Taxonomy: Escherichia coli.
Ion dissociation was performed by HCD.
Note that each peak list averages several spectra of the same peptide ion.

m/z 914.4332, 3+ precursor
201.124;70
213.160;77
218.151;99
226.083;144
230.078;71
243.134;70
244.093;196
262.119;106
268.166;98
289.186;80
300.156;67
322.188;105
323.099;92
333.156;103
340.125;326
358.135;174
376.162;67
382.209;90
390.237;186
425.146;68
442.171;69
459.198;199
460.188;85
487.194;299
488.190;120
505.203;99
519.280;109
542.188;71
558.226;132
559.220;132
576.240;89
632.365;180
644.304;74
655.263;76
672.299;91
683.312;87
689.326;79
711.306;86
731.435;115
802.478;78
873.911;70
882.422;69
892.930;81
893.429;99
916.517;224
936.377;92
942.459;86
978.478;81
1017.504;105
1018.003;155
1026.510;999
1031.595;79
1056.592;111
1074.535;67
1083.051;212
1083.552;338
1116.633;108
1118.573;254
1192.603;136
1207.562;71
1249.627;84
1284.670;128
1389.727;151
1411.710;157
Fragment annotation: 201.124 -> y2-NH3; 213.160 -> internal VL; 218.151 -> y2; 226.083 -> b2-H2O; 243.134 -> internal LE; 244.093 -> b2; 262.119 -> internal NF; 268.166 -> internal PAV; 289.186 -> y3; 333.156 -> internal NFA; 340.125 -> b3-H2O; 358.135 -> b3; 376.162 -> internal NNF; 382.209 -> internal PAVN; 390.237 -> y4; 487.194 -> b4-H2O; 488.190 -> b4-NH3; 505.203 -> b4; 519.280 -> y5; 558.226 -> b5-H2O; 559.220 -> b5-NH3; 576.240 -> b5; 632.365 -> y6; 672.299 -> b6-NH3; 689.326 -> b6; 731.435 -> y7; 802.478 -> y8; 893.429 -> y17(2+); 916.517 -> y9; 978.478 -> y19(2+); 1018.003 -> y20-H2O(2+); 1074.535 -> y21-H2O(2+); 1083.552 -> y21(2+); 1116.633 -> y11; 1192.603 -> y23(2+); 1249.627 -> y24(2+); 1389.727 -> y14
Proposed peptide: ENNFALPAVNC[Phospho]VGTDSINAVLETAAK, 0.99
PTMs: phosphorylation on C11 | Intensity explained: 57% | Protein match: Fructose-bisphosphate aldolase class 2 (fbaA, P0AB71) | Residues: 27-52 | Organism: Escherichia coli